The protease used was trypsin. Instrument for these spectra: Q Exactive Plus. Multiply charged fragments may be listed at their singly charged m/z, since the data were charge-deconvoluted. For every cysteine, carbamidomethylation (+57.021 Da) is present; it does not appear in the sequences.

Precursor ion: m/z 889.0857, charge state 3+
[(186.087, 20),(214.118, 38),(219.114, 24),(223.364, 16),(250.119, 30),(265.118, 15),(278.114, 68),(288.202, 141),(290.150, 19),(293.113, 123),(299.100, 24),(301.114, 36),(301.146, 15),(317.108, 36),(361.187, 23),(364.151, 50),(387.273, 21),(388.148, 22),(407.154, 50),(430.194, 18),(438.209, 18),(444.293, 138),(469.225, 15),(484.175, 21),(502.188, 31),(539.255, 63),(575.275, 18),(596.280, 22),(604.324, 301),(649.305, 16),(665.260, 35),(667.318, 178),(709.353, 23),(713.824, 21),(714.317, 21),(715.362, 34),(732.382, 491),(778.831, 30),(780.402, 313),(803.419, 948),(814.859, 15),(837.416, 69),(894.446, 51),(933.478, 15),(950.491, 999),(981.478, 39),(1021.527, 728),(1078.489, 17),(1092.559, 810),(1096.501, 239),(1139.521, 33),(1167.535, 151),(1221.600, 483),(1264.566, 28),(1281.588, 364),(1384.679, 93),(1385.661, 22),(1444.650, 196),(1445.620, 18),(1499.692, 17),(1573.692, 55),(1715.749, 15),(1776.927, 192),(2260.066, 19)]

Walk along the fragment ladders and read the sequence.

Neutral precursor mass: 2664.235 Da, from m/z 889.0857 at charge 3+.

With water plus a proton (19.018) as the starting point, the y ladder from the C-terminus reads:
y2 288.202: +269.184 = maybe L/I + R; order not shown
y3 387.273: +99.071 = V
y4 444.293: +57.020 = G
y5 604.324: +160.031 = C(+57.02)
y6 732.382: +128.058 = Q
y7 803.419: +71.037 = A
y8 950.491: +147.072 = F
y9 1021.527: +71.036 = A
y10 1092.559: +71.032 = A
y11 1221.600: +129.041 = E
y12 1384.679: +163.079 = Y
Remaining mass between the last y ion and MH+: 1280.56 = a gap, not read here

b ladder (N-terminus first), start = proton (1.007):
b? 214.118: +213.111 = maybe G + R, or N + V; order not shown
b? 301.146: +87.028 = S
b? 438.209: +137.063 = H
b? 539.255: +101.046 = T
b? 596.280: +57.025 = G
b? 667.318: +71.038 = A
b? 780.402: +113.084 = L/I
b? 837.416: +57.014 = G
b? 894.446: +57.030 = G
b? 981.478: +87.032 = S
b? 1096.501: +115.023 = D
b? 1167.535: +71.034 = A
b? 1281.588: +114.053 = N
b? 1444.650: +163.062 = Y
b? 1573.692: +129.042 = E
b? 1715.749: +142.057 = maybe A + A

From these steps alone: [213.111 Da]SHTGALGGSDANYEAAFAQCGV[269.184 Da]. Mass does not tell L from I, so L stands for either.

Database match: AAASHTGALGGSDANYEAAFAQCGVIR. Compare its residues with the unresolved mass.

AAA weighs 213.111, for the gap of 213.111.
IR weighs 269.185, for the gap of 269.184.
The whole peptide comes to 2664.235 Da, against 2664.235 measured.

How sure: 99%
Ions assigned: 288.202 (y(2)) | 387.273 (y(3)) | 444.293 (y(4)) | 604.324 (y(5)) | 732.382 (y(6)) | 803.419 (y(7)) | 950.491 (y(8)) | 1021.527 (y(9)) | 1092.559 (y(10)) | 1221.600 (y(11)) | 1384.679 (y(12)) | 214.118 (b(3)) | 301.146 (b(4)) | 438.209 (b(5)) | 539.255 (b(6)) | 596.280 (b(7)) | 667.318 (b(8)) | 780.402 (b(9)) | 837.416 (b(10)) | 894.446 (b(11)) | 981.478 (b(12)) | 1096.501 (b(13)) | 1167.535 (b(14)) | 1281.588 (b(15)) | 1444.650 (b(16)) | 1573.692 (b(17)) | 1715.749 (b(19)) | 715.362 (y(6)-NH3) | 933.478 (y(8)-NH3) | 649.305 (b(8)-H2O) | 1078.489 (b(13)-H2O) | 575.275 (b(14)-H2O²⁺) | 1264.566 (b(15)-NH3) | 713.824 (b(16)-H2O²⁺) | 714.317 (b(16)-NH3²⁺) | 778.831 (b(17)-NH3²⁺) | 186.087 (internal-AN) | 219.114 (internal-AF) | 250.119 (internal-NY-CO) | 265.118 (internal-YE-CO) | 278.114 (internal-NY) | 290.150 (internal-AAF) | 293.113 (internal-YE) | 301.114 (internal-DAN) | 317.108 (internal-GGSD) | 361.187 (internal-AAFA) | 364.151 (internal-YEA) | 388.148 (internal-SDAN) | 407.154 (internal-NYE)